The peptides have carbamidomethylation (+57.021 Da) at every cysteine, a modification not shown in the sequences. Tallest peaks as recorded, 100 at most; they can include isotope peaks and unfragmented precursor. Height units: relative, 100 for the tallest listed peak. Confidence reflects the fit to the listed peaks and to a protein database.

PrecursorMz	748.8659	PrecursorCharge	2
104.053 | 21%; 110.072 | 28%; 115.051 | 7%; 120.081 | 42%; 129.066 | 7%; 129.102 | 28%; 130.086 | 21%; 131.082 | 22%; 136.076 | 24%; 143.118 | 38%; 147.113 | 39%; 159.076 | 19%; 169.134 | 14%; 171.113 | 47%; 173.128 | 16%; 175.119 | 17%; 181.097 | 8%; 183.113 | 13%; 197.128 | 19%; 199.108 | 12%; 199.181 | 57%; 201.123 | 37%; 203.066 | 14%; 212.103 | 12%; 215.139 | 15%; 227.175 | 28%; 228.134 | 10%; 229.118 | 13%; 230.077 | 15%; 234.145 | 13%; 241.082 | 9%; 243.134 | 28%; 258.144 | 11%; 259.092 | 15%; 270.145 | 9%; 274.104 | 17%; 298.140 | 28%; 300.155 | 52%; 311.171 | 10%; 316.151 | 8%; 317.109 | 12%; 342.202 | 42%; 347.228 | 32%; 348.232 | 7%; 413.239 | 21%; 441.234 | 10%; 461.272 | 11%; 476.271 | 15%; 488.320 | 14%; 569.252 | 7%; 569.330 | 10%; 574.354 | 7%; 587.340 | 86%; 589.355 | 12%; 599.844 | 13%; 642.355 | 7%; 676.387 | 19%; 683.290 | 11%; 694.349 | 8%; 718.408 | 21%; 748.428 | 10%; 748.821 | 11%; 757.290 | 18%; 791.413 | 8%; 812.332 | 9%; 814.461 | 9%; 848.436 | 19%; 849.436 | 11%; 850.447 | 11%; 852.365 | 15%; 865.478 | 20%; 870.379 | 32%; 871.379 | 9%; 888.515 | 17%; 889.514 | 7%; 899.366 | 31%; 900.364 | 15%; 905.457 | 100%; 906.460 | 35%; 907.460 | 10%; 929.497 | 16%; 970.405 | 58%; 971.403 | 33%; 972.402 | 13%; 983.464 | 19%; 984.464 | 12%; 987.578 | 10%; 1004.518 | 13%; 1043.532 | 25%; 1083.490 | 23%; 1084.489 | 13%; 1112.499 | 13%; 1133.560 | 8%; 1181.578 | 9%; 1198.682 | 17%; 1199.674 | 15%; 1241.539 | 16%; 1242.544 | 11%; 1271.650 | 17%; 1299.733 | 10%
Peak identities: 147.113 y1, 234.145 y2, 347.228 y3, 461.272 y4, 574.354 y5, 718.408 y7, 865.478 y8, 1181.578 y11, 203.066 b2, 316.151 b3, 129.102 y1-H2O, 130.086 y1-NH3, 298.140 b3-H2O, 120.081 immonium F, 348.232 y3 isotope
Plausible peptides:
1. DSLSNDFGSLNLSK	99%
Chemical formula: C63H101N17O25 | Theoretical neutral mass: 1495.7155 Da | Cleavages seen: 9 of 13 | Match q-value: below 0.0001 | Observed mass: 1495.717 Da | Order not fixed by the main ion series: D1-S2, S4-D6, G8-S9

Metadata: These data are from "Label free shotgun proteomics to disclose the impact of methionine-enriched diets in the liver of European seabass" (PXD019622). Species: Dicentrarchus labrax. Recorded for this sample: material: liver; time: 85 days of feeding. The digest was prepared with trypsin. Measurements were performed with Q Exactive as the instrument.